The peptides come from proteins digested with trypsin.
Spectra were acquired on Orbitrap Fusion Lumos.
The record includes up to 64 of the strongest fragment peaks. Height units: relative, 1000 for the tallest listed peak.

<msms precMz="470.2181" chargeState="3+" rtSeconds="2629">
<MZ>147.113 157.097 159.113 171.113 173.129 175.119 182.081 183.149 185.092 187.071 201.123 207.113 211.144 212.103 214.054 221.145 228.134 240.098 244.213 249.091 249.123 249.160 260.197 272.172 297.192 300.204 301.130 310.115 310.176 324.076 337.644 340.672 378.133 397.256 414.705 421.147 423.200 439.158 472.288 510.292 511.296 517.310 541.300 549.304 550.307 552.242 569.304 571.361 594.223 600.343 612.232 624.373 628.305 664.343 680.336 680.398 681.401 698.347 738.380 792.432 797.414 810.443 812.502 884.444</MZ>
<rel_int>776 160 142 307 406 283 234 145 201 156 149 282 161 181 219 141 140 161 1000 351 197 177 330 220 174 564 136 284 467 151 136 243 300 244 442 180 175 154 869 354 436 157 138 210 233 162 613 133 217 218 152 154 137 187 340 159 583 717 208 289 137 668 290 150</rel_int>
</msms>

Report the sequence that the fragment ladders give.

The precursor appears at m/z 470.2181 with charge 3+; its neutral mass is 1407.632 Da.

y series (read from the C-terminus; start 19.018, water plus a proton):
y1 147.113: +128.095 = K
y2 260.197: +113.084 = L/I
y3 397.256: +137.059 = H
y5 569.304: +172.048 = a mass that would fit D + G
y6 698.347: +129.043 = E
y7 797.414: +99.067 = V
y8 884.444: +87.030 = S
Beyond the last y ion, up to the whole peptide (MH+): 524.20 = a gap that this step does not resolve

The b ions, taken from the N-terminus, build up from a proton (1.007):
b2 249.091: +248.084 = a mass that would fit M(+15.99) + T
b3 378.133: +129.042 = E
b5 612.232: +234.099 = a mass that would fit A + Y, or F + S, or H + P

Given the precursor mass, the b ion at 378.133 and the y ion at 884.444 break bonds that are 147.07 apart: F

Putting the steps together: [248.084 Da]EFSVE[172.048 Da]HLK. This is not a full sequence. I and L are not distinguished.

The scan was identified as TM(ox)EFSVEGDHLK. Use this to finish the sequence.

The gap of 248.084 is TM(ox), calculated 248.083.
The gap of 172.048 is GD, calculated 172.048.
Its calculated mass is 1407.634 Da, and the precursor gives 1407.632.

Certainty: 0.99
Fragment assignments: {"y(1)": 147.113, "b(2)-64": 185.092, "b(2)": 249.091, "y(2)": 260.197, "internal GDH": 310.115, "y(6)-18^2": 340.672, "b(3)": 378.133, "y(3)": 397.256, "internal GDHL": 423.200, "internal EGDH": 439.158, "y(5)": 569.304, "b(5)-18": 594.223, "b(5)": 612.232, "y(6)-18": 680.336, "y(6)": 698.347, "y(7)": 797.414, "y(8)": 884.444}